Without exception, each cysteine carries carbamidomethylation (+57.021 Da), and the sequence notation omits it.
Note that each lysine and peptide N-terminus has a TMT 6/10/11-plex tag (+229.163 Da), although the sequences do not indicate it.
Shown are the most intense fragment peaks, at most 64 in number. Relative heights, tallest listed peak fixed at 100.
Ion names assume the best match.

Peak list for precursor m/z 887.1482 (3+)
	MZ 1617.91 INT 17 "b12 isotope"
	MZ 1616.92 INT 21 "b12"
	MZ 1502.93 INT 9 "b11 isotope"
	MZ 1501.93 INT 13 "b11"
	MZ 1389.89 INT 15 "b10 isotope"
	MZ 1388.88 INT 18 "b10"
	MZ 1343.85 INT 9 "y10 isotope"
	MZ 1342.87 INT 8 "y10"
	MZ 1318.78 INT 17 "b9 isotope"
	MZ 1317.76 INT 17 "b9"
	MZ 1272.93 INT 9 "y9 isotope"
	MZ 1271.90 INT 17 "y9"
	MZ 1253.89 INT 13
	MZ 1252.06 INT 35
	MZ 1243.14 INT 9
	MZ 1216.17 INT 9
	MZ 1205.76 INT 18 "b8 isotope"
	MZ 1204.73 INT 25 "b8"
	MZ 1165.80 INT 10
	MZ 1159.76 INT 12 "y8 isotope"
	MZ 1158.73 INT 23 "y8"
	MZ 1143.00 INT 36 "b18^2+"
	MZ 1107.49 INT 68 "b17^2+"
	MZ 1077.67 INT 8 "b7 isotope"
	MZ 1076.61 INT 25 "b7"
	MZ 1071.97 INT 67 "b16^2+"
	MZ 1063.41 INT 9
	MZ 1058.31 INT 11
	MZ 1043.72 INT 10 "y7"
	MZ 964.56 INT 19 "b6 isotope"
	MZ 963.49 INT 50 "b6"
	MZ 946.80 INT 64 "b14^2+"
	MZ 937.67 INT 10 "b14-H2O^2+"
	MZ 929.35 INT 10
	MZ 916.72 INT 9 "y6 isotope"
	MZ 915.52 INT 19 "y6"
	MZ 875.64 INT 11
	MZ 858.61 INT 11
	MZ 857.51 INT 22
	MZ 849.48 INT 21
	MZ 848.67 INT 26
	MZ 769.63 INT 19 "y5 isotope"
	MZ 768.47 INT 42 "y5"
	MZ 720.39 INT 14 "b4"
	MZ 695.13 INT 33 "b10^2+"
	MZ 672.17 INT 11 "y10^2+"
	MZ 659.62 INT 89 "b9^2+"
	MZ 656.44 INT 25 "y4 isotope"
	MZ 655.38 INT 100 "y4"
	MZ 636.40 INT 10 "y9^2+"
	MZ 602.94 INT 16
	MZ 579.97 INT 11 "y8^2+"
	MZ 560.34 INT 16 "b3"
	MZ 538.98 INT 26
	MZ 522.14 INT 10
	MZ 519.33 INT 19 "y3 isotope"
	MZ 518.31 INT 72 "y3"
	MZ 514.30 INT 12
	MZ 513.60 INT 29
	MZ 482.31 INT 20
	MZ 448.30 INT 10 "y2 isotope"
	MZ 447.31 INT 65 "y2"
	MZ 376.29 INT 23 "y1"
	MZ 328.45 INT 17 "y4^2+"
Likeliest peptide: TTQCQDLQLALDQFLHAAK
Confidence: 99%
Modifications: only the fixed ones | Calculated mass: 2658.4205 Da | Error: +0.8 ppm | Matched intensity: 80% | Source protein: Uncharacterized protein (PAPYR_7772, A0ABQ8UHE5) | Position in protein: 1420-1438 | Organism: Paratrimastix pyriformis | Stretches of unproven order: T1-Q3, Q5-D6

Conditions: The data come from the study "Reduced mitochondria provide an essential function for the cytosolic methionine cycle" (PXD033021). Source organism: Paratrimastix pyriformis. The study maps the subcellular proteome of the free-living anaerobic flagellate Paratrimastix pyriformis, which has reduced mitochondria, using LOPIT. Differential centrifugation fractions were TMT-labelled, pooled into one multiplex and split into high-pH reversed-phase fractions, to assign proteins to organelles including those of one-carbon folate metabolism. Recorded for this sample: material: cells; tmt channels: differential centrifugation subcellular fractions (LOPIT). Digestion was done with trypsin. Spectra were recorded on Orbitrap Fusion using CID fragmentation. The fragment scans are low resolution (about ±0.5 m/z).